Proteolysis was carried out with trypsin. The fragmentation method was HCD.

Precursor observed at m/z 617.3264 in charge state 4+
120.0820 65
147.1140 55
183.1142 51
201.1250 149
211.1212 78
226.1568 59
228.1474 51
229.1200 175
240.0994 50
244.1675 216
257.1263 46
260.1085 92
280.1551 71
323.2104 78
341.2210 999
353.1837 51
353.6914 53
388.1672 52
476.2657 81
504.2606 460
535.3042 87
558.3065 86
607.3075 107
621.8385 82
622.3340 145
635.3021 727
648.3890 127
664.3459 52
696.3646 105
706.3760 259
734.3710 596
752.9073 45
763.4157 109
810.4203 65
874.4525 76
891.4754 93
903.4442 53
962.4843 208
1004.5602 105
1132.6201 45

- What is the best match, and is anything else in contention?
  ARFEMVLDLMQQLQDLGHPPK (confidence 0.99)

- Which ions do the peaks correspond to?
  [(341.2210, "y3"), (635.3021, "b5"), (734.3710, "b6"), (504.2606, "b4"), (706.3760, "a6"), (244.1675, "y2"), (962.4843, "b8"), (229.1200, "internal LD"), (201.1250, "internal LD-CO"), (622.3340, "y11-NH3++"), (648.3890, "y6"), (763.4157, "y7"), (607.3075, "a5"), (696.3646, "y12++"), (1004.5602, "y9"), (891.4754, "y8"), (260.1085, "internal MQ"), (535.3042, "y5"), (621.8385, "y11-H2O++"), (476.2657, "a4"), (211.1212, "b2-NH3"), (323.2104, "y3-H2O"), (874.4525, "y8-NH3"), (120.0820, "immonium F"), (810.4203, "y14++"), (226.1568, "y2-H2O"), (147.1140, "y1"), (388.1672, "internal MQQ"), (228.1474, "b2"), (257.1263, "internal QQ"), (752.9073, "y13++"), (1132.6201, "y10")]